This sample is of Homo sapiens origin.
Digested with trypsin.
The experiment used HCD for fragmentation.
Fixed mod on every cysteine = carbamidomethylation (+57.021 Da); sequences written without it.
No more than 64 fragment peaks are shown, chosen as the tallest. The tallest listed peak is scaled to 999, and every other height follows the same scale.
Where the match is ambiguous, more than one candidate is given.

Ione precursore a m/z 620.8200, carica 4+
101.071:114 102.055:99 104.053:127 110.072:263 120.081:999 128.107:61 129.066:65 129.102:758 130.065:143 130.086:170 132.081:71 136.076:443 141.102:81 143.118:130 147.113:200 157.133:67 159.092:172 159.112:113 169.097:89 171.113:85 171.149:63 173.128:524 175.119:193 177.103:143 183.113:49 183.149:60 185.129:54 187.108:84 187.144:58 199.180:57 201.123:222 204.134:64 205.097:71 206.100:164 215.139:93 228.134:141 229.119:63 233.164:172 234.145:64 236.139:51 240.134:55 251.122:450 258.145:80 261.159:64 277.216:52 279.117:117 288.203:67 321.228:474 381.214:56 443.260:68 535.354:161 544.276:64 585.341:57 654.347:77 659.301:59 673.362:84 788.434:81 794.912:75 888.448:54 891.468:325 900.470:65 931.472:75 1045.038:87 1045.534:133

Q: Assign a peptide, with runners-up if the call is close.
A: MFIGGLSWDTTKKDLKDYFSK
Reliability: 99%

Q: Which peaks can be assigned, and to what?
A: 147.113 y1 | 234.145 y2 | 381.214 y3 | 544.276 y4 | 659.301 y5 | 900.470 y7 | 794.912 y13(2+) | 931.472 y15(2+) | 1045.038 y18(2+) | 279.117 b2 | 129.102 y1-18 | 130.086 y1-17 | 251.122 a2 | 228.134 internal IGG | 240.134 internal GLS-18 | 258.145 internal GLS | 104.053 imm(M) | 120.081 imm(F) | 136.076 imm(Y) | 159.092 imm(W) | 1045.534 y18(2+)+i

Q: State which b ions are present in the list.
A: b2.